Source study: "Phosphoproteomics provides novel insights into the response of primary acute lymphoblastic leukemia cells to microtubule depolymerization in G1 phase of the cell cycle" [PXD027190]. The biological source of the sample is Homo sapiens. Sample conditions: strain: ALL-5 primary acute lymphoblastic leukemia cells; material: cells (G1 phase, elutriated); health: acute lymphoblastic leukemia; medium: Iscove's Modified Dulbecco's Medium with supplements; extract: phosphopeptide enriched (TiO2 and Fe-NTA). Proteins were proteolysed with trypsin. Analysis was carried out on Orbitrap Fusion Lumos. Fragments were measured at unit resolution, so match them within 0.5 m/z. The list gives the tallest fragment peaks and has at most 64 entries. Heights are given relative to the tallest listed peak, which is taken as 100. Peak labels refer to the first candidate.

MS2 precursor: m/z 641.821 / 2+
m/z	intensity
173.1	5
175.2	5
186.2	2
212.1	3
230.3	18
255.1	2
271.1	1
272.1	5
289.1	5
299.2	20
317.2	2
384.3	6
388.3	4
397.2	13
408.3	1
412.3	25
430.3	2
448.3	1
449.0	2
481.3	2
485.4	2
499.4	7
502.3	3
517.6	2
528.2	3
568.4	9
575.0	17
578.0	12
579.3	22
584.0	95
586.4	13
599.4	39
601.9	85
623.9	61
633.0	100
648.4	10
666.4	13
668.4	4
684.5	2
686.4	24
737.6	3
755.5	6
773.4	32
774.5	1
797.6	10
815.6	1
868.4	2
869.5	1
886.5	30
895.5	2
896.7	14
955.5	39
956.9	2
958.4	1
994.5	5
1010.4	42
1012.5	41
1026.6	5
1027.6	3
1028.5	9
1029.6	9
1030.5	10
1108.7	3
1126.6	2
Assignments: y1 = 175.2; y2 = 289.1; y3 = 388.3; y4 = 502.3; y5 = 599.4; y6 = 686.4; y7 = 773.4; y8 = 886.5; b1 = 397.2; b6 = 895.5; b7 = 994.5; b8 = 1108.7; y2-NH3 = 272.1; y6-H2O = 668.4; y7-H2O = 755.5; y8-H2O = 868.4; b2-H3PO4 = 412.3; b3-H3PO4 = 499.4; b3-H2O = 579.3; b4-H3PO4 = 586.4; b4-H2O = 666.4; b6-H3PO4 = 797.6; prec-H2O^2 = 633.0; y7 13C = 774.5
First choice: [TMT6plex]-S[Phospho]ISSPNVNR (secure, 98%)
PTMs: a TMT 6/10/11-plex tag on the N-terminus and phosphorylation on S1 | Monoisotopic mass: 1281.6281 Da | Explained intensity: 41% | Source protein: Kinesin-like protein KIF13B (KIF13B, Q9NQT8) | Order not fixed by the main ion series: none